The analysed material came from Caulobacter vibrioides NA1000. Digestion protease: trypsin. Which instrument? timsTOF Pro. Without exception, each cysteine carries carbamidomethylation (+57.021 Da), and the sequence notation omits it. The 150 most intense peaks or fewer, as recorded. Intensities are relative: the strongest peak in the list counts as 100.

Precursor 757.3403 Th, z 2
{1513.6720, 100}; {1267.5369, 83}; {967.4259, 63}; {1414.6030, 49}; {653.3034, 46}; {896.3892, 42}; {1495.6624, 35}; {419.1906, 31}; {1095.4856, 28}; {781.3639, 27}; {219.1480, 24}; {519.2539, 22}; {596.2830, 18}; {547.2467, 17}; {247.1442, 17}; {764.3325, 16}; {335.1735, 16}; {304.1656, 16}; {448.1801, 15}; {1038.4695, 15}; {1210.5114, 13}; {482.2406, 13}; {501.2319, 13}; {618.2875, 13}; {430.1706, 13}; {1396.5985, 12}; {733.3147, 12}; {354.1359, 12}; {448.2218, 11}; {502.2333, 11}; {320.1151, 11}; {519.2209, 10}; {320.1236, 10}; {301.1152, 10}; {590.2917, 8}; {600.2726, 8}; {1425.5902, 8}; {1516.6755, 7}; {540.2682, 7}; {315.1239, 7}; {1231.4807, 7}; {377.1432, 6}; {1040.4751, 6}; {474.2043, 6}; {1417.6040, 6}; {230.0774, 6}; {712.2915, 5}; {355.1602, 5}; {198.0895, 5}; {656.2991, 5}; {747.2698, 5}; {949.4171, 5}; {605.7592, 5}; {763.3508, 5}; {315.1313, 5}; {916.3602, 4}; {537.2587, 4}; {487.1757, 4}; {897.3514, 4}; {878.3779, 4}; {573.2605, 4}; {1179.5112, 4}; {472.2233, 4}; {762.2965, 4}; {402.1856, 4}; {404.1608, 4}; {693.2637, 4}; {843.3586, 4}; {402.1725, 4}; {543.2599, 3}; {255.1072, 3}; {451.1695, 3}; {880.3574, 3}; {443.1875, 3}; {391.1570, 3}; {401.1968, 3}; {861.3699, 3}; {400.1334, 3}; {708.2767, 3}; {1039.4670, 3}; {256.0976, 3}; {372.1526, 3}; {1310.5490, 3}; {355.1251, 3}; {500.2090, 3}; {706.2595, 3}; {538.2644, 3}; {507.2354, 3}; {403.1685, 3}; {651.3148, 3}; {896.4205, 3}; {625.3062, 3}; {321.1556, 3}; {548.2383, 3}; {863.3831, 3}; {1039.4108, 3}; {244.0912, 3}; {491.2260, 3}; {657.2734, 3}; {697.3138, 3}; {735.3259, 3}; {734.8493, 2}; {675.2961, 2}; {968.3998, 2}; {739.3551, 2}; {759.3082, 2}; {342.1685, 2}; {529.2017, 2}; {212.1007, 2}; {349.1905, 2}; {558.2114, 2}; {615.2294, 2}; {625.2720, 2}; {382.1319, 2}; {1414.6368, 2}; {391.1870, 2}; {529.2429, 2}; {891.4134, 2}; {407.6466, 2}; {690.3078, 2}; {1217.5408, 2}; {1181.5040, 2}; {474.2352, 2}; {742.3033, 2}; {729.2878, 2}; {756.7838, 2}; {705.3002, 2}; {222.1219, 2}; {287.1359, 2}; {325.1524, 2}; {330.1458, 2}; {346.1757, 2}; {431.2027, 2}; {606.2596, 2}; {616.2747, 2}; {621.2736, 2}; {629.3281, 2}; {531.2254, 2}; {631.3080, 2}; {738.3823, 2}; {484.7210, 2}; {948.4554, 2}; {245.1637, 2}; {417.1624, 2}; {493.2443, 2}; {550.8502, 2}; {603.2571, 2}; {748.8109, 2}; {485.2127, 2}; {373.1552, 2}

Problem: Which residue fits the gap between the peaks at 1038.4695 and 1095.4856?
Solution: Taking the difference yields 57.0161, in agreement with glycine (G), residue mass 57.0215.

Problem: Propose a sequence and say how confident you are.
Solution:
* VFGDGAADQGGGFMGK (prob. 0.99)

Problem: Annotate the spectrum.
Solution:
ion	m/z
a2	219.1480
GDG internal	230.0774
DQ internal	244.0912
b2	247.1442
DQG internal	301.1152
b3	304.1656
ADQ internal	315.1313
FGD internal	320.1236
y3	335.1735
ADQG internal	372.1526
FGDG internal	377.1432
y8^2+	391.1870
b4	419.1906
y4	482.2406
a6	519.2539
b6-H2O	529.2429
b6	547.2467
a7	590.2917
y6	596.2830
b7-H2O	600.2726
y13^2+	605.7592
y13^2+ isotope	606.2596
b7	618.2875
y14-H2O^2+	625.2720
y7	653.3034
b8	733.3147
y8-NH3	764.3325
y8	781.3639
b9-H2O	843.3586
b9	861.3699
y9-H2O	878.3779
y9	896.3892
y10-H2O	949.4171
y10	967.4259
y11	1038.4695
y11 isotope	1039.4670
y12	1095.4856
b13	1179.5112
y13	1210.5114
y14	1267.5369
b14	1310.5490
y15-H2O	1396.5985
y15	1414.6030
precursor	1513.6720